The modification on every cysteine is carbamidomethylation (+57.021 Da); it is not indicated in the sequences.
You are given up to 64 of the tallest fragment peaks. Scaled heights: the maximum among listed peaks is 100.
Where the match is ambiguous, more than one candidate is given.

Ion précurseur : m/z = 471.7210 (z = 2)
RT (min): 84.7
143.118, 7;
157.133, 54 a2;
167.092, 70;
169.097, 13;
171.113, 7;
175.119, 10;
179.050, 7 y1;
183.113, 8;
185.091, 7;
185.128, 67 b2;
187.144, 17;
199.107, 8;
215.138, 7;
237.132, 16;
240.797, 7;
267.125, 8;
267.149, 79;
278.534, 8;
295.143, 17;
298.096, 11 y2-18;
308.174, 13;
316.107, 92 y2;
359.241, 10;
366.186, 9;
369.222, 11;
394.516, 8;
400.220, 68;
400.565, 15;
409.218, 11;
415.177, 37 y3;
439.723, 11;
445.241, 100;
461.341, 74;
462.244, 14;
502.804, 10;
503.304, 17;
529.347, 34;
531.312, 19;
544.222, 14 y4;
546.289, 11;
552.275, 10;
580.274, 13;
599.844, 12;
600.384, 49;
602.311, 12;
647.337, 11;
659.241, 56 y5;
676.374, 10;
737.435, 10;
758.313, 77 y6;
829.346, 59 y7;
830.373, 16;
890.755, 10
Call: IAVDEVHC (99%)
Elemental formula: C39H63N11O14S
Calculated mass: 941.4277 Da
Protein match: ATP-dependent DNA helicase Q1 (RECQL, P46063)
Precursor neutral mass: 941.427 Da
Residues whose order the peaks leave open: none

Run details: This one is from Homo sapiens. Sample details: strain: U2OS; material: whole cell lysate; method: SILAC (light vs heavy arginine), Q Exactive Top10 DDA. The fragmentation method was HCD.